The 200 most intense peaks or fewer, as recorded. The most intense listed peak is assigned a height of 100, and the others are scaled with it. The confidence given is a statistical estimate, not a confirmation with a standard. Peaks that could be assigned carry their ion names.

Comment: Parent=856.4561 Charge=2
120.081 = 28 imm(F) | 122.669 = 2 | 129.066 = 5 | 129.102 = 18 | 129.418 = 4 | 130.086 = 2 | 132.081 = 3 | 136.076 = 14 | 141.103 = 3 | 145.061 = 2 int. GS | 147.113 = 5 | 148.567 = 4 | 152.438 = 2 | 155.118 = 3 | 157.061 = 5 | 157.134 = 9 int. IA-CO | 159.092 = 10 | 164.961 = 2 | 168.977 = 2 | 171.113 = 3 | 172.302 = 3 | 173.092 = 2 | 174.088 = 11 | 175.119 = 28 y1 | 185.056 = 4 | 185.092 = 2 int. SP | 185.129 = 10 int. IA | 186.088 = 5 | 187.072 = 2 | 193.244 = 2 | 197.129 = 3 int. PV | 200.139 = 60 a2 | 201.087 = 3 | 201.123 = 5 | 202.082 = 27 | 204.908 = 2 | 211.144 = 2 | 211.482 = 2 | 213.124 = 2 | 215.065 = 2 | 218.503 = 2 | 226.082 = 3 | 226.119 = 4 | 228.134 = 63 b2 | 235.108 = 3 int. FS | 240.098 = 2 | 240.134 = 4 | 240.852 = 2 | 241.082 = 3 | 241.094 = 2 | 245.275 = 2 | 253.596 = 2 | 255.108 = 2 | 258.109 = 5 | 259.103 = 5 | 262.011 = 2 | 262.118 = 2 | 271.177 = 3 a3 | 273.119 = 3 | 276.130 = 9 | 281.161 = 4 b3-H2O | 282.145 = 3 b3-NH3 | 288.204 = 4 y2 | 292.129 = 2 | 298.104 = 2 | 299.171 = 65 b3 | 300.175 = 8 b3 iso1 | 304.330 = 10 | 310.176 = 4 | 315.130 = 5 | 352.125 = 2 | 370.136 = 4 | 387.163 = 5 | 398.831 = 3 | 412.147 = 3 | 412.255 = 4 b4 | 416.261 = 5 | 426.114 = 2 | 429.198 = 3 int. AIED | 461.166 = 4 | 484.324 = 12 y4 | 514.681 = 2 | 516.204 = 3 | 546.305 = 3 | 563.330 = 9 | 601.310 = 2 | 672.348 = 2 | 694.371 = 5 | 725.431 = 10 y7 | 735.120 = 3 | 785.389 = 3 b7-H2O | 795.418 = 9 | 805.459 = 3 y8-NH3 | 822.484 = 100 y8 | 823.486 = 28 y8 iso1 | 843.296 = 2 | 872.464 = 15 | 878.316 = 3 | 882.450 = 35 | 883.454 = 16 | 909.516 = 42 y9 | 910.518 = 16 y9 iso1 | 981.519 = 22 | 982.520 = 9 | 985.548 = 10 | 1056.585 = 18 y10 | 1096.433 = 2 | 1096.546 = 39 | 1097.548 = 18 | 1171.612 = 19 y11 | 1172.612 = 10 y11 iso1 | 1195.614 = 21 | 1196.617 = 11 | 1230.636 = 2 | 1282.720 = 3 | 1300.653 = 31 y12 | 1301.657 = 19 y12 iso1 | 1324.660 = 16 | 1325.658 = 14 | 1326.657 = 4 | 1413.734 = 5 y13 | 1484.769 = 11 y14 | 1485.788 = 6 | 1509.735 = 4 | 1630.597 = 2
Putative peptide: NIAIEDFSPPGSPVIR, almost certain
Modifications: none
Elemental formula: C77H122N20O24
Monoisotopic mass: 1710.8941 Da
Precursor error: +2.1 ppm
Explained intensity: 53%
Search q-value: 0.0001

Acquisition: Digestion protease: trypsin. Acquired on Q Exactive.